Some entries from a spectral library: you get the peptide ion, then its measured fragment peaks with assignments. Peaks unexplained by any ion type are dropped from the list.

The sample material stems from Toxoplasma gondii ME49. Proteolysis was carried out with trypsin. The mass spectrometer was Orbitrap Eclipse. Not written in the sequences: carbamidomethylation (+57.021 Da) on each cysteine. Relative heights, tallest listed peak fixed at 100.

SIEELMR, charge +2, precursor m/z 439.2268
84.04 ... 4 (immonium E-H2O)
86.10 ... 28 (immonium L/I)
102.06 ... 2 (immonium E)
104.05 ... 2 (immonium M)
112.09 ... 1 (immonium R-NH3)
158.09 ... 3 (y(1)-NH3)
173.13 ... 100 (a(2))
175.12 ... 17 (y(1))
201.12 ... 11 (b(2))
215.14 ... 2 (IE-CO internal)
231.10 ... 1 (EE-CO internal)
241.08 ... 1 (EE-H2O internal)
243.14 ... 2 (IE internal)
245.13 ... 1 (LM internal)
259.09 ... 5 (EE internal)
289.13 ... 7 (y(2)-NH3)
306.16 ... 6 (y(2))
354.17 ... 3 (IEE-H2O internal)
372.18 ... 4 (IEE internal)
402.22 ... 4 (y(3)-NH3)
419.24 ... 13 (y(3))
459.21 ... 1 (b(4))
530.28 ... 2 (y(4)-H2O)
531.26 ... 1 (y(4)-NH3)
548.29 ... 21 (y(4))
659.32 ... 11 (y(5)-H2O)
660.30 ... 3 (y(5)-NH3)
677.33 ... 91 (y(5))
790.42 ... 1 (y(6))
Conf.: 0.99

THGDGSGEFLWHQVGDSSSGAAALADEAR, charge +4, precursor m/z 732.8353
120.08 ... 7 (immonium F)
157.13 ... 8 (AL-CO internal)
159.09 ... 6 (immonium W)
175.12 ... 11 (y(1))
185.13 ... 5 (AL internal)
195.09 ... 4 (HG internal)
216.10 ... 4 (SGA internal)
233.17 ... 3 (FL-CO internal)
239.11 ... 24 (b(2))
246.15 ... 18 (y(2))
261.16 ... 4 (FL internal)
337.68 ... 5 (y(6)²⁺)
375.20 ... 21 (y(3))
490.23 ... 37 (y(4))
501.22 ... 5 (b(10)²⁺)
561.26 ... 100 (y(5))
604.27 ... 7 (b(17)³⁺)
662.79 ... 5 (b(12)²⁺)
674.35 ... 76 (y(6))
726.82 ... 17 (b(13)²⁺)
741.28 ... 16 (b(8))
745.38 ... 76 (y(7))
767.35 ... 4 (b(14)-H2O²⁺)
776.35 ... 34 (b(14)²⁺)
804.86 ... 8 (b(15)²⁺)
805.36 ... 9 (b(15)²⁺ 13C)
816.42 ... 43 (y(8))
862.38 ... 39 (b(16)²⁺)
887.45 ... 9 (y(9))
888.35 ... 13 (b(9))
896.89 ... 16 (b(17)-H2O²⁺)
905.89 ... 17 (b(17)²⁺)
940.41 ... 11 (b(18)-H2O²⁺)
944.48 ... 10 (y(10))
949.41 ... 8 (b(18)²⁺)
983.92 ... 6 (b(19)-H2O²⁺)
1001.43 ... 11 (b(10))
1012.43 ... 25 (b(20)-H2O²⁺)
1021.44 ... 38 (b(20)²⁺)
1031.52 ... 5 (y(11))
1047.95 ... 5 (b(21)-H2O²⁺)
1048.43 ... 4 (b(21)-NH3²⁺)
1056.95 ... 22 (b(21)²⁺)
1057.46 ... 35 (b(21)²⁺ 13C)
1092.48 ... 13 (b(22)²⁺)
1127.99 ... 11 (b(23)²⁺)
1187.51 ... 8 (b(11))
1324.56 ... 7 (b(12))
Conf.: 0.99